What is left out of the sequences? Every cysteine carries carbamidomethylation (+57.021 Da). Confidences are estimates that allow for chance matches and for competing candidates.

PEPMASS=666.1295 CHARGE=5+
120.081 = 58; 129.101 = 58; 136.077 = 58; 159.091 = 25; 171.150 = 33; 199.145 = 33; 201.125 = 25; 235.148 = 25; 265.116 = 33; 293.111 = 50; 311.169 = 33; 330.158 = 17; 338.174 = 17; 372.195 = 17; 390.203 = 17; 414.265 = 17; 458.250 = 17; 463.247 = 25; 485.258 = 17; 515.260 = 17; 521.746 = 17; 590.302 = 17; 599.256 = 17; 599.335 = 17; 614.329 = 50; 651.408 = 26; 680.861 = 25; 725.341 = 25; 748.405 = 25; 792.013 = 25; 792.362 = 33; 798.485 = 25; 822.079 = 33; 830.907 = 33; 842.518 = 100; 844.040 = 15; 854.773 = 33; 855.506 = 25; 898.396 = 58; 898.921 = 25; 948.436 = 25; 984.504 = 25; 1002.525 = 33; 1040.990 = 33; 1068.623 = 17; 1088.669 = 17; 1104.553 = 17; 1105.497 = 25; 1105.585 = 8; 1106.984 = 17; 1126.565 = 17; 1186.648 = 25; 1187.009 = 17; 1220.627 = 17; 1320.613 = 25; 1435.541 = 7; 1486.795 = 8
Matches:
#1 VLKPGGVFGVYEWVMTDKYDETNEEHRK 90%
Modified residues: none
Molecular formula: C150H224N38O46S
Mass error: +1.0 ppm
Share of listed intensity explained: 31%
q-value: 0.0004
Precursor neutral mass: 3325.611 Da
Order taken from the database: V1-V7, W13-V14, M15-D20, E21-K28
Assigned peaks:
120.081 = 58 (imm(F)); 129.101 = 58 (y1-H2O); 136.077 = 58 (imm(Y)); 159.091 = 25 (imm(W)); 171.150 = 33 (unknown); 199.145 = 33 (unknown); 201.125 = 25 (unknown); 235.148 = 25 (unknown); 265.116 = 33 (unknown); 293.111 = 50 (unknown); 311.169 = 33 (internal-PGGV); 330.158 = 17 (unknown); 338.174 = 17 (unknown); 372.195 = 17 (unknown); 390.203 = 17 (unknown); 414.265 = 17 (unknown); 458.250 = 17 (unknown); 463.247 = 25 (unknown); 485.258 = 17 (unknown); 515.260 = 17 (internal-PGGVFG); 521.746 = 17 (y8++); 590.302 = 17 (unknown); 599.256 = 17 (unknown); 599.335 = 17 (unknown); 614.329 = 50 (unknown); 651.408 = 26 (b7); 680.861 = 25 (unknown); 725.341 = 25 (unknown); 748.405 = 25 (unknown); 792.013 = 25 (unknown); 792.362 = 33 (unknown); 798.485 = 25 (b8); 822.079 = 33 (unknown); 830.907 = 33 (unknown); 842.518 = 100 (unknown); 844.040 = 15 (unknown); 854.773 = 33 (unknown); 855.506 = 25 (b9); 898.396 = 58 (y14++); 898.921 = 25 (unknown); 948.436 = 25 (unknown); 984.504 = 25 (unknown); 1002.525 = 33 (unknown); 1040.990 = 33 (y16++); 1068.623 = 17 (unknown); 1088.669 = 17 (unknown); 1104.553 = 17 (unknown); 1105.497 = 25 (y17++); 1105.585 = 8 (unknown); 1106.984 = 17 (unknown); 1126.565 = 17 (unknown); 1186.648 = 25 (unknown); 1187.009 = 17 (y18++); 1220.627 = 17 (unknown); 1320.613 = 25 (unknown); 1435.541 = 7 (unknown); 1486.795 = 8 (unknown)

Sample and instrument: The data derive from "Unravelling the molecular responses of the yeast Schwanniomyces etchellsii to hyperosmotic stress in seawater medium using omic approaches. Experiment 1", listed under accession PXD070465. Sample conditions: organism: Schwanniomyces etchellsii; strain: CECT 11406; material: yeast cells. The peptides come from proteins digested with trypsin. MS/MS acquired on TripleTOF 6600+.